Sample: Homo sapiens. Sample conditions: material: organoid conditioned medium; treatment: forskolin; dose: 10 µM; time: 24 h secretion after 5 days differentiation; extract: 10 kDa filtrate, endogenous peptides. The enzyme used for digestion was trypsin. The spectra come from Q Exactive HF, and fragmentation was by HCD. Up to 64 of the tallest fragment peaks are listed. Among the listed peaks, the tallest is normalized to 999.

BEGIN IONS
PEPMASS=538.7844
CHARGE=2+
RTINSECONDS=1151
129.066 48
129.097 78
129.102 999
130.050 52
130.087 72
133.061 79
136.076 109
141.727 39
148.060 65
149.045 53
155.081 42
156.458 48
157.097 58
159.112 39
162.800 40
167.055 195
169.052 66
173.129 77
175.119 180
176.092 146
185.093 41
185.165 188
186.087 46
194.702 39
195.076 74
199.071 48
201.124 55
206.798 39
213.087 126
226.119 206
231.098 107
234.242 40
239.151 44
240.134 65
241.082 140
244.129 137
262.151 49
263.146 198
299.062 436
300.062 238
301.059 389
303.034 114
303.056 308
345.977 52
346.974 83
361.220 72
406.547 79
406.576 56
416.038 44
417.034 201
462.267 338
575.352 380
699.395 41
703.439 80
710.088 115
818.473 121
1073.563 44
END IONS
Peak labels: y1 (175.119) | a2 (231.098) | b2-H2O (241.082) | y2 (262.151) | y3 (361.220) | y4 (462.267) | y5 (575.352) | y7 (818.473)
Best candidate: EEDKLTVSR - 99%
PTMs: none
Intensity explained: 19%
Cleavages seen: 6 of 8
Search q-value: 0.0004
Protein match: ATP synthase F(1) complex subunit beta, mitochondrial (ATP5F1B, P06576)
Protein's organism: Homo sapiens
Precursor neutral mass: 1075.554 Da
Peptide ends: one end was not made by the enzyme
Order not shown by the fragments: D3-K4